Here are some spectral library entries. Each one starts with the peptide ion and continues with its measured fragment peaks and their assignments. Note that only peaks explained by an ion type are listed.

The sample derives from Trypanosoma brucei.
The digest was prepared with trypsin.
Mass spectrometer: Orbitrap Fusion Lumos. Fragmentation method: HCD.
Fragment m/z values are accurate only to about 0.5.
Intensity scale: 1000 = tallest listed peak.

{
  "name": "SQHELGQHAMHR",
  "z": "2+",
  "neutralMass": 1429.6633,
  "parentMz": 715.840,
  "mz_array": [175.1,216.2,295.2,312.2,335.1,353.2,354.2,443.3,454.3,482.3,483.3,497.4,514.3,515.3,530.9,540.0,578.4,599.5,608.5,651.4,663.5,779.4,780.4,819.4,836.5,837.5,932.5,949.5,950.5,988.6,1060.6,1061.6,1078.6,1079.6,1215.7,1216.7],
  "intensity_array": [399,85,60,171,261,471,59,168,145,472,83,63,302,65,101,102,65,156,930,361,90,136,159,89,808,319,97,1000,321,68,81,84,700,379,308,157],
  "ion": ["y1","b2","y2-NH3","y2","b3-H2O","b3","b3 13C","y3","a4","b4","b4 13C","y4-NH3","y4","y4 13C","y9-H2O++","y9++","b5-NH3","y10-H2O++","y10++","y5","y11-H2O++","y6","b7","y7-NH3","y7","y7 13C","y8-NH3","y8","y8 13C","b9","y9-H2O","y9-NH3","y9","y9 13C","y10","y10 13C"]
}
Assignment confidence: 99%

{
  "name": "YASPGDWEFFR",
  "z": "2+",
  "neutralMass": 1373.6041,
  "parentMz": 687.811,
  "mz_array": [157.3,159.3,207.3,235.3,322.3,469.4,470.4,527.5,598.4,599.4,784.5,785.5,899.5,900.5,956.5,957.5,1053.6,1054.6,1140.6,1141.6,1211.6,1212.6],
  "intensity_array": [180,295,646,651,243,333,102,1000,336,128,706,287,350,183,841,392,871,498,389,238,132,103],
  "ion": ["y1-H2O","imm(W)","a2","b2","y2 or b3","y3","y3 13C","y8++","y4","y4 13C","y5","y5 13C","y6","y6 13C","y7","y7 13C","y8","y8 13C","y9","y9 13C","y10","y10 13C"]
}
Assignment confidence: 99%

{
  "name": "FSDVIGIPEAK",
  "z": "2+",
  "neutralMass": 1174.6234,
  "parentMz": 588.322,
  "mz_array": [129.2,147.1,201.1,207.2,218.2,235.2,332.2,347.2,350.2,421.3,444.3,445.3,614.4,727.4],
  "intensity_array": [287,162,209,250,322,178,256,405,408,229,1000,261,296,294],
  "ion": ["y1-H2O","y1","y2-NH3","a2","y2","b2","b3-H2O","y3","b3","a4","y4","y4 13C","y6","y7"]
}
Assignment confidence: 99%